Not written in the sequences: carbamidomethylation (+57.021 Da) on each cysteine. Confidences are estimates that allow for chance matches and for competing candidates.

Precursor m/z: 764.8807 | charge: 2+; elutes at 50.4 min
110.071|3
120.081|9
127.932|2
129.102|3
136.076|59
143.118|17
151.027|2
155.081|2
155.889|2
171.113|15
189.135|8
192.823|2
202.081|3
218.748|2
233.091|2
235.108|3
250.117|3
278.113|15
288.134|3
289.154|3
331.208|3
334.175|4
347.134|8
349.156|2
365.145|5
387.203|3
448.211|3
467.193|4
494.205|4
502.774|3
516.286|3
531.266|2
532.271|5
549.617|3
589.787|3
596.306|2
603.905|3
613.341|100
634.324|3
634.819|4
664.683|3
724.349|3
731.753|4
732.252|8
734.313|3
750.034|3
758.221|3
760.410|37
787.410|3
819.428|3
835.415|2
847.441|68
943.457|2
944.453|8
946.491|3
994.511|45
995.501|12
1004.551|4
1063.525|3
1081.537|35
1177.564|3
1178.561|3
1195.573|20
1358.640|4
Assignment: AVYNSFSFPGQAAR(me) [high, 99%]
Elemental formula: C70H101N19O20
Monoisotopic mass: 1527.7470 Da
Precursor error: -0.1 ppm
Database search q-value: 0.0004
From protein: CCR4-NOT transcription complex subunit 4 (CNOT4, O95628)
Position in protein: 484-497
Taxon: Homo sapiens
Neutral mass: 1527.747 Da
Stretches of unproven order: A1-V2, G10-Q11
Fragment matches:
189.135  y1
331.208  y3
516.286  y5
613.341  y6
760.410  y7
847.441  y8
994.511  y9
1081.537  y10
1195.573  y11
1358.640  y12
171.113  b2
334.175  b3
448.211  b4
596.306  y6-NH3
1063.525  y10-H2O
532.271  y10-H2O 2+
1177.564  y11-H2O
1178.561  y11-NH3
589.787  y11-NH3 2+
143.118  a2
155.081  internal PG
202.081  internal NS
235.108  internal SF
250.117  internal YN-CO
278.113  internal YN
347.134  internal YNS-H2O
365.145  internal YNS
120.081  imm. F
136.076  imm. Y

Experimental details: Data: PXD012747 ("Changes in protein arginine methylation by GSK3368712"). Material from Homo sapiens was analysed. The protease here was trypsin. How were the ions fragmented? By HCD.